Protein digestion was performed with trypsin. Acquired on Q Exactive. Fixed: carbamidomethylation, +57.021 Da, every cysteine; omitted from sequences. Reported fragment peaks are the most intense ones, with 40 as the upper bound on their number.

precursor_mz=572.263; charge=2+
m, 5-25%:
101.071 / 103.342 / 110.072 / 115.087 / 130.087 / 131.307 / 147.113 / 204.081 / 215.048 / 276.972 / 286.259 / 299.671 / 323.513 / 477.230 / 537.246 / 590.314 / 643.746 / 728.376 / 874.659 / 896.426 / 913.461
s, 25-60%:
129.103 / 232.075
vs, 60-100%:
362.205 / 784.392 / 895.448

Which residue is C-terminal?
Lysine, i.e. K.

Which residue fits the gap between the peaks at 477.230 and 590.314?
The gap is 113.084, which matches leucine or isoleucine (L/I), residue mass 113.084.

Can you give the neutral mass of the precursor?
The m/z less the proton mass (1.00728), all multiplied by 2, is 1142.511 Da.

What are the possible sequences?
ACQGHLDSGAK, firm

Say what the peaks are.
784.39 = y8, 362.21 = y4, 232.08 = b2, 129.10 = y1-H2O, 147.11 = y1, 590.31 = y6, 101.07 = Q immonium, 130.09 = y1-NH3, 477.23 = y5, 204.08 = a2, 110.07 = H immonium

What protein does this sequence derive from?
Glyceraldehyde-3-phosphate dehydrogenase (Gapdh3, Q7JY07), residues 105 to 115.